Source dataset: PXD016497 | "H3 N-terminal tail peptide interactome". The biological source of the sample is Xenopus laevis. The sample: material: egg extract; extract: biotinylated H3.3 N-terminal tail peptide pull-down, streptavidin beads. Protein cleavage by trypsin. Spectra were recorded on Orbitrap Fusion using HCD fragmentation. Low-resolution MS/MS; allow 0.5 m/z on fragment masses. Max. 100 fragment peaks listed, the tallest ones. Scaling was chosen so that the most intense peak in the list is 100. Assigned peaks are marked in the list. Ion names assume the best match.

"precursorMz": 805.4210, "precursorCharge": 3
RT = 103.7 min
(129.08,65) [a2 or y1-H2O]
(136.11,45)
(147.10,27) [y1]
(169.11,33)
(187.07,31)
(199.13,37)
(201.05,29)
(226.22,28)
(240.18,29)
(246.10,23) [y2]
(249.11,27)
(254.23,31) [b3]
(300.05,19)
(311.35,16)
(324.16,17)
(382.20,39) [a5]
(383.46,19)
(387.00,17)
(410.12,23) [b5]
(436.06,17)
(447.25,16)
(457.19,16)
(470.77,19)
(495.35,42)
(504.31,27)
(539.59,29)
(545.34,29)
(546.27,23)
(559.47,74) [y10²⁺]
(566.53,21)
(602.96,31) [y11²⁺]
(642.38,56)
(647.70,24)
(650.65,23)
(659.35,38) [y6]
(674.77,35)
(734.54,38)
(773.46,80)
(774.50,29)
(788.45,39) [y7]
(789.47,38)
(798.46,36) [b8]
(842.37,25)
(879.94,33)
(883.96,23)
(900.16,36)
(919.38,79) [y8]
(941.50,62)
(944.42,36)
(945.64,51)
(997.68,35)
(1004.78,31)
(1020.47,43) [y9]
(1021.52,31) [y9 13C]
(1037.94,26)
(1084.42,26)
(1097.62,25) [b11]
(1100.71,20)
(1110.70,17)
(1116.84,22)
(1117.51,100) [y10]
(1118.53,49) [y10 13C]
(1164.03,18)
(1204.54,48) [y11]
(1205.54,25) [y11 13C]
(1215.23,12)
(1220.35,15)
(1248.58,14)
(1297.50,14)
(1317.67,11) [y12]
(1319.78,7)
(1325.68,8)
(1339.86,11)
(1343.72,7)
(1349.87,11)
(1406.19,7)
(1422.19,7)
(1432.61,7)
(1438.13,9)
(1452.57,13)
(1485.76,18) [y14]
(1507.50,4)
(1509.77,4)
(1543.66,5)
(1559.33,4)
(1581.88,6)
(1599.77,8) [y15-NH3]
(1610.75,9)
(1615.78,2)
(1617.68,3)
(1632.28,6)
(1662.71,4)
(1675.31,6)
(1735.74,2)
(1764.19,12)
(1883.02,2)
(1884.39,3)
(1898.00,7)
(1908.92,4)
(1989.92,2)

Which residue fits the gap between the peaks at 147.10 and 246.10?
The residue mass of valine (V) is 99.07, which matches the gap of 99.00.

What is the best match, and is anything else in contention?
GVPGVQIFMPALSPTMEEGNIVK
Assignment confidence: high